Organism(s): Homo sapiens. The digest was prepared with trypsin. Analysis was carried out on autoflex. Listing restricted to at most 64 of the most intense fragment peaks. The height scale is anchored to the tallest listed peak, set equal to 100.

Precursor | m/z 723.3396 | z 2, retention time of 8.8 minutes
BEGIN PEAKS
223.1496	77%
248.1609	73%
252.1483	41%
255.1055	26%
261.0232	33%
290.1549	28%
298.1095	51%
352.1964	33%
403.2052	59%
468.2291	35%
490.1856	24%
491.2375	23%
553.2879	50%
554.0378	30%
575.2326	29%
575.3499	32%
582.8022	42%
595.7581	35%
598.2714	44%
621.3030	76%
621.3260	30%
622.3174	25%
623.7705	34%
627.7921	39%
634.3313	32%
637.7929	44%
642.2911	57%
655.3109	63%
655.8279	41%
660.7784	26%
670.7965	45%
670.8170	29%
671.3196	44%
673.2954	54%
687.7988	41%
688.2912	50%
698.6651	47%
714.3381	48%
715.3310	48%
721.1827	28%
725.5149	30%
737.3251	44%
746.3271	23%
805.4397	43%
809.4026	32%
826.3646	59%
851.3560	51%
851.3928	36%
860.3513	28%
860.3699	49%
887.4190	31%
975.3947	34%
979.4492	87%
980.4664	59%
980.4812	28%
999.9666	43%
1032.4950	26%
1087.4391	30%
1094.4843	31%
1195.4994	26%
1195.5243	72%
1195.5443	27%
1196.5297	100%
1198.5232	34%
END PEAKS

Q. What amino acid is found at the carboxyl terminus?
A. That is arginine (R).

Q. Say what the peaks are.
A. y3 +NNR at 403.2052, y5 +FA at 621.3030, y7 +DD at 851.3560, y8 +K at 979.4492, y9 +D at 1094.4843, y10 +T at 1195.5243, y10(2+) at 598.2714, b3 +HIT at 352.1964, a2 at 223.1496, prec-H2O(2+) at 714.3381, y10 iso1 at 1196.5297

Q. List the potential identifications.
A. HITDKDDFANNR [0.99]

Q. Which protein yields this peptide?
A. Calpain-7 (CAPN7, Q9Y6W3), residues 592 to 603.

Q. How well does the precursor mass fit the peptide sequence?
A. Computed m/z 723.3420, giving -3.4 ppm error.

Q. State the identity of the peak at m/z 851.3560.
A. The peak at m/z 851.3560 is the ion y7, which here means the last 7 residues (DDFANNR), charge 1+.

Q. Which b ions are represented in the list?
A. b3.